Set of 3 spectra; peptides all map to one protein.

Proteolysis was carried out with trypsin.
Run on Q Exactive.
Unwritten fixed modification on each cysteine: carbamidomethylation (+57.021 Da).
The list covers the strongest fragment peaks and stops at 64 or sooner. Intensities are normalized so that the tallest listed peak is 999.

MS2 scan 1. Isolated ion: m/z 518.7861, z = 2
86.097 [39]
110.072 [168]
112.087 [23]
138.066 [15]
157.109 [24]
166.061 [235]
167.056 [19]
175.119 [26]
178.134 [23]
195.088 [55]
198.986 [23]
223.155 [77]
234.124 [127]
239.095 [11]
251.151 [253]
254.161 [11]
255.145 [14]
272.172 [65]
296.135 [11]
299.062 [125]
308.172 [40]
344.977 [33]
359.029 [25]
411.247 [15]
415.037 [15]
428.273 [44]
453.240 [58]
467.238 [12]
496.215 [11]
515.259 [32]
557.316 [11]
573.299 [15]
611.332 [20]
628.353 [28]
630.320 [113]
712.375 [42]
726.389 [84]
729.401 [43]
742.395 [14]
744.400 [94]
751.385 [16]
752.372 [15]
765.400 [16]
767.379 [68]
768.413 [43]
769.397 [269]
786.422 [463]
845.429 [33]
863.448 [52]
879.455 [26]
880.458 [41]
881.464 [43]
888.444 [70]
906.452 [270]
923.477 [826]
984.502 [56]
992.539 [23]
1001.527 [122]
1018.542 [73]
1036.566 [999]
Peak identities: 175.119 = y1, 272.172 = y2, 428.273 = y3, 557.316 = y4, 628.353 = y5, 729.401 = y6, 786.422 = y7, 923.477 = y8, 251.151 = b2, 308.172 = b3, 765.400 = b7, 157.109 = y1-H2O, 254.161 = y2-H2O, 255.145 = y2-NH3, 411.247 = y3-NH3, 611.332 = y5-NH3, 712.375 = y6-NH3, 768.413 = y7-H2O, 769.397 = y7-NH3, 906.452 = y8-NH3, 453.240 = y8-H2O 2+, 845.429 = b8-NH3, 223.155 = a2, 1036.566 = precursor, 195.088 = internal HG, 296.135 = internal HGT, 86.097 = Imm-L/I, 110.072 = Imm-H, 112.087 = Imm-R-NH3
Top hit: IHGTAERPR (secure)

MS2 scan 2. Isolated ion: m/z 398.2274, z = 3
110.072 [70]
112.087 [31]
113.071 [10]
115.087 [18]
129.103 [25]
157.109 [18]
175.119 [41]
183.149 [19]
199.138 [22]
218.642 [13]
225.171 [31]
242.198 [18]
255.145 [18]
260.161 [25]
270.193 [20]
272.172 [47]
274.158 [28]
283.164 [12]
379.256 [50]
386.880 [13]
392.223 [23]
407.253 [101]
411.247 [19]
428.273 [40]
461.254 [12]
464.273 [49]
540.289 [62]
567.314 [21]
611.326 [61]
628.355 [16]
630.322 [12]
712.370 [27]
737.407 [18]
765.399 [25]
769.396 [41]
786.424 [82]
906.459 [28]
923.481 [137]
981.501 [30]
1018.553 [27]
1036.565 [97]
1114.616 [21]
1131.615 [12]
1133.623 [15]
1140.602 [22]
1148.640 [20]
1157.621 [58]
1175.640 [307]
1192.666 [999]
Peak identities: 175.119 = y1, 272.172 = y2, 428.273 = y3, 628.355 = y5, 786.424 = y7, 923.481 = y8, 1036.565 = y9, 270.193 = b2, 407.253 = b3, 464.273 = b4, 283.164 = b5 2+, 765.399 = b7, 461.254 = b8 2+, 1018.553 = b9, 157.109 = y1-H2O, 255.145 = y2-NH3, 411.247 = y3-NH3, 540.289 = y4-NH3, 611.326 = y5-NH3, 712.370 = y6-NH3, 769.396 = y7-NH3, 906.459 = y8-NH3, 274.158 = b5-H2O 2+, 242.198 = a2, 379.256 = a3, 737.407 = a7, 392.223 = precursor-H2O 3+, 1192.666 = precursor, 110.072 = Imm-H, 112.087 = Imm-R-NH3
Top hit: RIHGTAERPR (secure)

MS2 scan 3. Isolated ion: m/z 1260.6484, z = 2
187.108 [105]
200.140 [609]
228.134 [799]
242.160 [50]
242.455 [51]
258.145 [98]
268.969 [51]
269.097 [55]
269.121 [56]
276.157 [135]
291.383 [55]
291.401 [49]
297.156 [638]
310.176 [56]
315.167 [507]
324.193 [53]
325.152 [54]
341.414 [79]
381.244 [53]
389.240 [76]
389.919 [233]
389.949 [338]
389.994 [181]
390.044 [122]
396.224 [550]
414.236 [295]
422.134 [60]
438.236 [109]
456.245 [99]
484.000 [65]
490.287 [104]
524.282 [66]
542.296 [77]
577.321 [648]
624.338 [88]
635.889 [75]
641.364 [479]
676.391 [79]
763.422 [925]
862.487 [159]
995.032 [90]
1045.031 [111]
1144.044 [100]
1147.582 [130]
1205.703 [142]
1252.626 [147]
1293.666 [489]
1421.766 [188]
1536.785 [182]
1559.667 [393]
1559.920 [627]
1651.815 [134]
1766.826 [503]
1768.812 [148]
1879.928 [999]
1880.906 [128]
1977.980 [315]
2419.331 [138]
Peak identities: 276.157 = y2, 389.240 = y3, 490.287 = y4, 577.321 = y5, 676.391 = y6, 763.422 = y7, 862.487 = y8, 1293.666 = y12, 1421.766 = y13, 1536.785 = y14, 1651.815 = y15, 1766.826 = y16, 1879.928 = y17, 228.134 = b2, 315.167 = b3, 414.236 = b4, 542.296 = b5, 641.364 = b6, 258.145 = y2-H2O, 1045.031 = y19-H2O 2+, 297.156 = b3-H2O, 396.224 = b4-H2O, 524.282 = b5-H2O, 624.338 = b6-NH3, 200.140 = a2, 187.108 = internal SV, 456.245 = internal QVID
Top hit: NISVQVIDDDKGCTLVSVSTLEK (secure)

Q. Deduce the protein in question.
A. Large ribosomal subunit protein uL18 (rplR, A0A0B7H2R4, Treponema phagedenis).

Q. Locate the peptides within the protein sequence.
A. RIHGTAERPR (22-31), IHGTAERPR (23-31), NISVQVIDDDKGCTLVSVSTLEK (40-62).

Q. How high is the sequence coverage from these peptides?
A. They cover 33 of 120 residues (28%).